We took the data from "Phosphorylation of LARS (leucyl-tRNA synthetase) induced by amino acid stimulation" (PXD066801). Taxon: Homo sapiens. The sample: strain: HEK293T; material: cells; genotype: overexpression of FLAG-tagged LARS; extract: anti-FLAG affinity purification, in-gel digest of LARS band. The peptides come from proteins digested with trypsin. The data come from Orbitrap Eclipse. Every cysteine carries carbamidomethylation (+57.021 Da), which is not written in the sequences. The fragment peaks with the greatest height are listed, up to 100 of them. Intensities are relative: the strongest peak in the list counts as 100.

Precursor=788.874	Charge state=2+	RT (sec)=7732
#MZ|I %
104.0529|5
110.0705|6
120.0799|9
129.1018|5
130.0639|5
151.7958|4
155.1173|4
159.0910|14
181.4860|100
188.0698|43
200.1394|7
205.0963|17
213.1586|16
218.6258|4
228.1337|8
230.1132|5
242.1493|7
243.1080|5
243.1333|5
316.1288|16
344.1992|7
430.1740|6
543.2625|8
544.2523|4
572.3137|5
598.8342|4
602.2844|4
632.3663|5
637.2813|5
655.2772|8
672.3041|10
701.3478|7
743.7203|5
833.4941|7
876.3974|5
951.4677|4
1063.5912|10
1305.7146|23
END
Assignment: VLMVEEPSMNLEW - strong, 90%
Mods: none; Monoisotopic mass: 1575.7313 Da; Matched intensity: 28%; Cleavages seen: 5 of 12; Protein: Cytochrome c oxidase subunit 1 (MT-CO1, P00395); Organism: Homo sapiens
Ion assignments: 205.0963 is y(1) +W; 876.3974 is y(7); 213.1586 is b(2) +VL; 344.1992 is b(3) +M; 572.3137 is b(5) +VE; 701.3478 is b(6) +E; 316.1288 is y(2)-H2O; 543.2625 is y(4)-H2O; 430.1740 is internal PSMN; 672.3041 is internal PSMNLE; 104.0529 is imm. M; 159.0910 is imm. W